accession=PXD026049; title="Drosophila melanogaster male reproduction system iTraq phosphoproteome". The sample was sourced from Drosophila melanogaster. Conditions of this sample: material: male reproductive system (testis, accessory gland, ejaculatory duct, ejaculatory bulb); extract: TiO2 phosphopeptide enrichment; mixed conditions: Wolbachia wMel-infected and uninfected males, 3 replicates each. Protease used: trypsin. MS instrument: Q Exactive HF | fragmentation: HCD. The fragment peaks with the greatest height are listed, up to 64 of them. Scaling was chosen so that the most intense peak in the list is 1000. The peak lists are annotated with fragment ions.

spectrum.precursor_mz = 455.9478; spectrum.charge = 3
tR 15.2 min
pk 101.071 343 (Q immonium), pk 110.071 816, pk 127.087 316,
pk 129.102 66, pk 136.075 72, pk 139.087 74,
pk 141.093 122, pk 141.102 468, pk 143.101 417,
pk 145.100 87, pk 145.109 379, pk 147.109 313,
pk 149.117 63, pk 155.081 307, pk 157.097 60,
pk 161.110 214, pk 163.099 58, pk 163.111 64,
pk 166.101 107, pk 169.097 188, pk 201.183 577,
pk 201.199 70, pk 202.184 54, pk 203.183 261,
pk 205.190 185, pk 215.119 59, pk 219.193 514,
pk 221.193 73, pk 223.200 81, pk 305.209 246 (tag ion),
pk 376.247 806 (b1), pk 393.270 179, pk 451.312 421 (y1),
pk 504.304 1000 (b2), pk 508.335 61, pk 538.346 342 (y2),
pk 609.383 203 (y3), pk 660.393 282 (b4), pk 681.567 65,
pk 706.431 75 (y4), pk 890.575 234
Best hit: [+304.2054]-AQVGPASK[+304.2054]
ID confidence: confident, 99%
Could also be: none close
Molecular formula: C46[13C]14H104N16[15N]2O17
Error: -1.6 ppm
Intensity explained: 36%
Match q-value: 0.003
Observed mass: 1364.822 Da
Stretches of unproven order: V3-G4